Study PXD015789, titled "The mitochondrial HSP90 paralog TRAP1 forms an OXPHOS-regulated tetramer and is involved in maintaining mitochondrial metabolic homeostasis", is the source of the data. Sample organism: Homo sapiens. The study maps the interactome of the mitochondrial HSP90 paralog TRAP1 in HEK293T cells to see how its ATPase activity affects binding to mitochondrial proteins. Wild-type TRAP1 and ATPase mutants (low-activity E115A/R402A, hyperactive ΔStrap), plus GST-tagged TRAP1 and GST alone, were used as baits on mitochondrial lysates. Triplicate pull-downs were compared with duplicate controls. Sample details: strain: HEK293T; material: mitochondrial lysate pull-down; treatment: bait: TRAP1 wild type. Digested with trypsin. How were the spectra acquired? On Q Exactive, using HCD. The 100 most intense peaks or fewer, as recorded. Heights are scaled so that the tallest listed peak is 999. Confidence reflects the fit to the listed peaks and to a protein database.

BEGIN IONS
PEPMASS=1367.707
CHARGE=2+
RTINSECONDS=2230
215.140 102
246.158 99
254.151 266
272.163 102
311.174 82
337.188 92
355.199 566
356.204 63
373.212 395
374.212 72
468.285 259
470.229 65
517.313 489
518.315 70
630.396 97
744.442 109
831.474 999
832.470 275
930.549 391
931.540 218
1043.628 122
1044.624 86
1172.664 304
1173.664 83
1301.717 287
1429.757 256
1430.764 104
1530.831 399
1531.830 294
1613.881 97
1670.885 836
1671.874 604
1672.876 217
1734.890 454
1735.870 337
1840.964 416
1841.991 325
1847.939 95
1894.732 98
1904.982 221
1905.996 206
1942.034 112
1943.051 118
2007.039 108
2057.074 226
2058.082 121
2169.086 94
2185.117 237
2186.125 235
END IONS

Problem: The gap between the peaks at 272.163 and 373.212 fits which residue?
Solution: Taking the difference yields 101.049, in agreement with threonine (T), residue mass 101.048.

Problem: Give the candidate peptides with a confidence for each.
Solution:
- GTITIQDTGIGM[Oxidation]TQEELVSNLGTIAR | high

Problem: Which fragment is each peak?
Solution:
y8	831.474
y16-CH4SO	1670.885
y16-CH4SO iso1	1671.874
b4-H2O	355.199
y5	517.313
y16	1734.890
y14	1530.831
b4	373.212
y9	930.549
y11	1172.664
y14 iso1	1531.830
y12	1301.717
b3-H2O	254.151
b5-H2O	468.285
y13	1429.757
y21-CH4SO	2185.117
y21-CH4SO iso1	2186.125
y20-CH4SO	2057.074
y18	1904.982
y16-CH4SO iso2	1672.876
y18 iso1	1905.996
y10	1043.628
y20-CH4SO iso1	2058.082
y19-CH4SO iso1	1943.051
y19-CH4SO	1942.034
y7	744.442
y13 iso1	1430.764
internal TI	215.140
b3	272.163
y2	246.158
y6	630.396
y17	1847.939
y10 iso1	1044.624
y11 iso1	1173.664
b4 iso1	374.212
y5 iso1	518.315
b4-H2O iso1	356.204

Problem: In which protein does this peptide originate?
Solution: Heat shock protein 75 kDa, mitochondrial (TRAP1, Q12931), residues 152 to 177.

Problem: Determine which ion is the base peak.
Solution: m/z 831.474 is identified as y8, representing the last 8 residues (SNLGTIAR), charge 1+.

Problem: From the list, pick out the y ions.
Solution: y2, y5, y6, y7, y8, y9, y10, y11, y12, y13, y14, y16, y17 and y18.

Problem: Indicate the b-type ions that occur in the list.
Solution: b3 and b4.